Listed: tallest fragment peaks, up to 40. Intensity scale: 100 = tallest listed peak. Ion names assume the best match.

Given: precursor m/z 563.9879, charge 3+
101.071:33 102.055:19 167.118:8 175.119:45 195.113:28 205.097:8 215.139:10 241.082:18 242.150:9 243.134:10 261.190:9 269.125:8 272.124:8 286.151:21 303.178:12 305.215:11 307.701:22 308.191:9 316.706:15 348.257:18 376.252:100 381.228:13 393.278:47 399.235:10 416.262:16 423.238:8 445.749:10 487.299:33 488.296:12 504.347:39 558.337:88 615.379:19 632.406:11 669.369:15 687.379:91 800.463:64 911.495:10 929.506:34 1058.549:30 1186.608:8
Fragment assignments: 687.379 is y6, 558.337 is y5, 800.463 is y7, 175.119 is y1, 504.347 is b2, 929.506 is y8, 101.071 is imm Q, 487.299 is y4, 1058.549 is y9, 307.701 is b3-H2O++, 286.151 is y2-NH3, 102.055 is imm E, 615.379 is b3-NH3, 416.262 is y3, 316.706 is b3++, 669.369 is y6-H2O, 381.228 is b4++, 303.178 is y2, 305.215 is whole tag, 632.406 is b3, 215.139 is internal EL-CO, 399.235 is y3-NH3, 911.495 is y8-H2O, 243.134 is internal EL, 445.749 is b5++, 308.191 is b3-NH3++, 242.150 is internal LQ, 272.124 is internal EAA, 1186.608 is y10
Best hit: AK[TMTpro]QEELEAALQR - 99%
Modifications: a TMTpro tag on K2
Precursor mass error: +2.2 ppm
Cleavages seen: 10 of 11
From protein: Keratin, type II cytoskeletal 7 (KRT7, P08729)
Residues whose order the peaks leave open: A1-K2

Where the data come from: Sample details: organism: Homo sapiens; influenza A virus; strain: A549; material: cells; fraction: F13. Protease used: trypsin. Fragmented by HCD.